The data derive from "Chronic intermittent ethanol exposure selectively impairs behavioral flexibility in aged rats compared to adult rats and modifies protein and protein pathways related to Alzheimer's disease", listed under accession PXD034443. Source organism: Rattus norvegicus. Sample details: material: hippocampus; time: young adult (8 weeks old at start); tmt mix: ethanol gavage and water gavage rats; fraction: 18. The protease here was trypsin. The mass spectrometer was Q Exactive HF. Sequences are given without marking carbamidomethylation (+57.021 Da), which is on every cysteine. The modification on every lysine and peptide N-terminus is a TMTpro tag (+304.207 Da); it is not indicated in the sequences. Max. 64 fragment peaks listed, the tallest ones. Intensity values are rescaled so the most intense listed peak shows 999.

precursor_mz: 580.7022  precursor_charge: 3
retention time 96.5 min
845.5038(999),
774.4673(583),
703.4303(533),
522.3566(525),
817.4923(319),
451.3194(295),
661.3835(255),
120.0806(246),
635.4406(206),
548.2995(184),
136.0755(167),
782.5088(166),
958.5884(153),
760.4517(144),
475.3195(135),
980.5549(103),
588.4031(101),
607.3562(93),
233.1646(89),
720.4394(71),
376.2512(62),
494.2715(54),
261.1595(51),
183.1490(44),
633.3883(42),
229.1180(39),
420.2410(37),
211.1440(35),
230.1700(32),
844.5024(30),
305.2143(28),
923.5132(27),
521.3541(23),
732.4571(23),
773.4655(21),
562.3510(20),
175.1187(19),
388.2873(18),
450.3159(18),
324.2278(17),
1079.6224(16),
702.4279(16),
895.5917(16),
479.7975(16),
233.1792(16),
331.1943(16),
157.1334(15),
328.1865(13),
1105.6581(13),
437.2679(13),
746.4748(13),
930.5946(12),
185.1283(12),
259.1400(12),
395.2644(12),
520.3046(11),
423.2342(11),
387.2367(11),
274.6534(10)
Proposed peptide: AVLDAAIFLAK - near certain, 99%
Mods: only the fixed ones
Calculated mass: 1739.0842 Da
Matched intensity: 69%
Bonds covered: 10 of 10
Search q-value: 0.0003
Measured neutral mass: 1739.085 Da
Peak assignments: 120.0806 [imm F], 157.1334 [int. AI-CO], 185.1283 [int. AI], 229.1180 [int. LD], 233.1646 [int. IF-CO], 261.1595 [int. IF], 305.2143 [tag ion], 328.1865 [int. VLD], 376.2512 [b1], 451.3194 [y1], 475.3195 [b2], 522.3566 [y2], 588.4031 [b3], 633.3883 [y9++], 635.4406 [y3], 703.4303 [b4], 746.4748 [a5], 774.4673 [b5], 782.5088 [y4], 845.5038 [b6], 895.5917 [y5], 930.5946 [a7], 958.5884 [b7], 1105.6581 [b8]